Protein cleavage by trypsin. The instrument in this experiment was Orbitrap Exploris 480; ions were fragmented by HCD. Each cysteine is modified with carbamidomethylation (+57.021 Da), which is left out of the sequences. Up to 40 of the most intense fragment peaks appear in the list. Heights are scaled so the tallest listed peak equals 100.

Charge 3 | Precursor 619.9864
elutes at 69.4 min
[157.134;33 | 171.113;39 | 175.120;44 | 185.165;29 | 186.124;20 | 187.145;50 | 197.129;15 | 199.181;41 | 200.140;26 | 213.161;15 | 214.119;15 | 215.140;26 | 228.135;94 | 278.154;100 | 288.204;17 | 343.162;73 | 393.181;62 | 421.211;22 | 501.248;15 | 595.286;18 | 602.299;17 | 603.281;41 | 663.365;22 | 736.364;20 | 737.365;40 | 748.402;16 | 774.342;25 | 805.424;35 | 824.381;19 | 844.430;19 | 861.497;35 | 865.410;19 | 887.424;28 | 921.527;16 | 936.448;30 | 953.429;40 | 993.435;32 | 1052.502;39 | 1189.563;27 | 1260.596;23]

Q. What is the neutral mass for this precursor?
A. By the relation M = (m/z − 1.00728) × 3, M is 1856.937 Da.

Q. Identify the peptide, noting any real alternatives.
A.
1) GITINVAHVEYQTEQR | 99%

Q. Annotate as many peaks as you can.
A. 171.113: b2; 175.120: y1; 393.181: int. YQT; 595.286: y9^2; 737.365: y12^2; 824.381: y6; 844.430: y14^2; 953.429: y7; 1052.502: y8; 1189.563: y9; 1260.596: y10

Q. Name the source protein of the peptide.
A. Elongation factor Tu (692807, Q2F6A6), residues 107 to 122.

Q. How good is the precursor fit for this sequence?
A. Compared with the calculated m/z (619.9866), the error amounts to -0.4 ppm.